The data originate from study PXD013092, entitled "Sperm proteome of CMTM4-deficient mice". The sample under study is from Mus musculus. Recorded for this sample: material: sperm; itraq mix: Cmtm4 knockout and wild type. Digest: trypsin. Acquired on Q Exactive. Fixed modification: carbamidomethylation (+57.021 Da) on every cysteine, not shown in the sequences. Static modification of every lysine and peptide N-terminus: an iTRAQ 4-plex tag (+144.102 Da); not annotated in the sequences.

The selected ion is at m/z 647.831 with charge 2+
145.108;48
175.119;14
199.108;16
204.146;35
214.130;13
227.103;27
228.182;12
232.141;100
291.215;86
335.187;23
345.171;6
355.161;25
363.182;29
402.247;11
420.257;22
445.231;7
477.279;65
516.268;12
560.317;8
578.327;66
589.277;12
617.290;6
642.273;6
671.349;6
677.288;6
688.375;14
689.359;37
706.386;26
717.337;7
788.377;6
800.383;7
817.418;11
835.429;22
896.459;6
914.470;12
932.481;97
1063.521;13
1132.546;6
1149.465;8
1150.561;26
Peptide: SMPEQTGEK (almost certain)
PTMs: only the fixed ones; Molecular formula: C48[13C]6H91N13[15N]2O19S; Theoretical neutral mass: 1293.6478 Da; Bonds covered: 8 of 8; Protein: Large ribosomal subunit protein eL30 (Rpl30, P62889); Neutral mass: 1293.647 Da
Annotated peaks:
  145.108 whole tag
  199.108 internal PE-CO
  204.146 a(1)+
  227.103 internal PE
  232.141 b(1)+
  291.215 y(1)+
  335.187 a(2)+
  345.171 b(2)-H2O+
  355.161 internal PEQ
  363.182 b(2)+
  402.247 y(2)-H2O+
  420.257 y(2)+
  477.279 y(3)+
  560.317 y(4)-H2O+
  578.327 y(4)+
  589.277 b(4)+
  642.273 internal PEQTGE
  688.375 y(5)-H2O+
  689.359 y(5)-NH3+
  706.386 y(5)+
  717.337 b(5)+
  817.418 y(6)-H2O+
  835.429 y(6)+
  914.470 y(7)-H2O+
  932.481 y(7)+
  1063.521 y(8)+